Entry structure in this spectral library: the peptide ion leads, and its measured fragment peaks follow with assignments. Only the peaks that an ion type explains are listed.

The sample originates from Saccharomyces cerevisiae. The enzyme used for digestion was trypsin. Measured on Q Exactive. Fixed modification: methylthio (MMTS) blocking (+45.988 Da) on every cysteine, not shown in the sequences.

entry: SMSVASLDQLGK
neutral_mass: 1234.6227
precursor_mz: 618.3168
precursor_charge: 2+
mass_to_charge: [86.097,101.071,104.053,129.102,130.086,147.112,186.124,187.107,191.084,204.134,219.079,240.133,258.143,288.100,306.110,317.218,357.176,445.274,560.302,673.378,760.419,831.454,930.514,1017.554]
abundance: [100,8,8,31,12,15,3,8,34,12,24,3,7,18,12,6,4,4,9,7,23,36,6,22]
annotation: ["imm L/I","imm Q","imm M","y1-H2O","y1-NH3","y1","y2-H2O","y2-NH3","a2","y2","b2","SVA-H2O internal","SVA internal","b3-H2O","b3","y3","LDQ internal","y4","y5","y6","y7","y8","y9","y10"]
ID confidence: very strong

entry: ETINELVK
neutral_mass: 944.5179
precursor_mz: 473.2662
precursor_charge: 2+
mass_to_charge: [72.081,74.060,84.045,84.081,86.097,87.055,102.055,129.102,130.086,147.112,203.101,213.087,228.135,244.092,246.180,357.176,359.265,488.306,569.255,585.328,602.349,715.434]
abundance: [18,6,10,16,100,2,7,17,14,22,2,6,3,8,12,10,2,7,7,3,24,11]
annotation: ["imm V","imm T","imm E-H2O","imm K-NH3","imm L/I","imm N","a1","y1-H2O","y1-NH3","y1","a2","b2-H2O","IN internal","NE internal","y2","INE internal","y3","y4","b5-H2O","y5-NH3","y5","y6"]
ID confidence: very strong

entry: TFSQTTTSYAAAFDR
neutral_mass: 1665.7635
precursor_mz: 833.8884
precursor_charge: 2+
mass_to_charge: [120.081,136.076,175.118,198.087,212.102,216.097,221.128,230.111,249.122,273.119,290.145,299.134,317.144,336.155,437.214,446.204,464.211,508.252,565.262,579.286,650.324,700.820,813.386,883.402,900.417,1001.463,1102.512,1185.563,1203.559,1331.627,1418.652]
abundance: [18,7,38,3,5,27,100,3,41,6,10,12,13,4,16,11,5,17,4,27,35,3,35,3,48,62,61,4,73,11,37]
annotation: ["imm F","imm Y","y1","SQ-H2O internal","QT-H2O internal","SQ internal","a2","QT internal","b2","y2-NH3","y2","SQT-H2O internal","SQT internal","b3","y3","b4-H2O","b4","y4","b5","y5","y6","y13-H2O++","y7","y8-NH3","y8","y9","y10","y11-H2O","y11","y12","y13"]
ID confidence: very strong

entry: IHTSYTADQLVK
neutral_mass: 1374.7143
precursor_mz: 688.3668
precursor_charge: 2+
mass_to_charge: [110.071,129.102,130.086,136.076,147.113,173.092,223.155,239.114,244.092,246.180,251.150,334.186,352.198,359.264,469.311,470.298,487.323,602.284,622.817,631.825,673.386,679.360,756.362,774.442,871.385,889.408,937.485,999.453,1017.458,1024.531,1107.574,1125.575,1130.549]
abundance: [32,17,11,4,18,4,19,13,5,10,100,2,14,5,2,5,12,5,16,9,5,7,2,7,2,4,5,7,9,21,10,51,4]
annotation: ["imm H","y1-H2O","y1-NH3","imm Y","y1","TA internal","a2","HT internal","DQ internal","y2","b2","b3-H2O","b3","y3","y4-H2O","y4-NH3","y4","b5","y11-H2O++","y11++","y6","prec-H2O++","b7-H2O","y7","b8-H2O","b8","y8","b9-H2O","b9","y9","y10-H2O","y10","b10"]
ID confidence: very strong